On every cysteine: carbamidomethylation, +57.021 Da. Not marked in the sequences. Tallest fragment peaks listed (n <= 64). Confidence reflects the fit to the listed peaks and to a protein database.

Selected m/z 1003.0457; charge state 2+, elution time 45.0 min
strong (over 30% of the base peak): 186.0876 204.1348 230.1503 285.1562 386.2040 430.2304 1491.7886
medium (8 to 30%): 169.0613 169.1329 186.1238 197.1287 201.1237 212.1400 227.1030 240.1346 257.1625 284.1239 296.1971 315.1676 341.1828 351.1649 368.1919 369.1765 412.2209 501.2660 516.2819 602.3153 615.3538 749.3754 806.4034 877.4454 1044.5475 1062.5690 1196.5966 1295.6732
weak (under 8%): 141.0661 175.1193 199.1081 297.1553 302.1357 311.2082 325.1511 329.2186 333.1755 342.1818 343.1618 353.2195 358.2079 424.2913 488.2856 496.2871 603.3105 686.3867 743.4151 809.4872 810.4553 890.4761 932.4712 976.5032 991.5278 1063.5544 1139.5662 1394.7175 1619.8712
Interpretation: ANVTKPVVGYVAGFTAPEGK
Match probability: 0.99
Mods: none; Calculated mass: 2004.0680 Da; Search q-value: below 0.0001; Observed mass: 2004.077 Da; Stretches of unproven order: A1-N2, G19-K20
Assignments: b2-17 169.06, int(PV-28) 169.13, b2 186.09, y2-18 186.12, int(PV) 197.13, int(PE-28) 199.11, int(VT) 201.12, y2 204.13, int(TK-18) 212.14, int(PE) 227.10, int(TK) 230.15, a3 257.16, int(PEG) 284.12, b3 285.16, int(PVV) 296.20, int(VTK-18) 311.21, y3-18 315.17, int(VTK) 329.22, y3 333.18, int(PVVG) 353.22, a4 358.21, b4-18 368.19, b4-17 369.18, b4 386.20, y4-18 412.22, int(KPVV) 424.29, y4 430.23, b5-18 496.29, y5 501.27, int(PVVGY) 516.28, y6 602.32, int(PVVGYV) 615.35, y7 749.38, y8 806.40, b8 809.49, y16^2 810.46, y9 877.45, y10 976.50, y11 1139.57, y12 1196.60, y13 1295.67, y14 1394.72, y15 1491.79, y16 1619.87

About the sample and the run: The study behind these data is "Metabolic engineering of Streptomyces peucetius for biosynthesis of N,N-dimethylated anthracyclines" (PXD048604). The specimen is from Streptomyces peucetius subsp. caesius. Digestion of the proteins employed trypsin. Instrument: Q Exactive HF (fragmentation by HCD).